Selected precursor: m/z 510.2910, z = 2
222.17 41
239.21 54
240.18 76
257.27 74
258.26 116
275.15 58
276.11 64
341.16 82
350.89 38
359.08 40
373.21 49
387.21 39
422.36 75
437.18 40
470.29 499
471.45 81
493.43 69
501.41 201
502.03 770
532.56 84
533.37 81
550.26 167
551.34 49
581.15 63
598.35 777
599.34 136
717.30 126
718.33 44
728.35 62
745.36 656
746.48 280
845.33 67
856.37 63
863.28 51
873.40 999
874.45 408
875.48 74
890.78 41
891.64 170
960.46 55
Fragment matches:
y2+: 275.15
y3+: 422.36
y4+: 550.26
b3+: 341.16
b4+: 470.29
b5+: 598.35
b6+: 745.36
b6++: 373.21
b7+: 873.40
b6-NH3+: 728.35
b7-NH3+: 856.37
a6+: 717.30
parent-H2O++: 501.41
b4+ 13C: 471.45
y4+ 13C: 551.34
b5+ 13C: 599.34
b6+ 13C: 746.48
b7+ 13C: 874.45
Hits: {"RLAEQFQK": 0.99}
Modified residues: none; Formula: C45H74N14O13; Calculated mass: 1018.5560 Da; Precursor mass error: +11.2 ppm; Bonds covered: 5 of 7

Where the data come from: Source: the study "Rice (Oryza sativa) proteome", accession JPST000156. The sample comes from Oryza sativa. Conditions of this sample: material: undifferentiated cultured cells; extract: tryptic digest; fraction: IEF fraction 5. The peptides result from digestion with trypsin. Spectrometer: LTQ Orbitrap. Expect fragment mass errors of up to 0.5 m/z.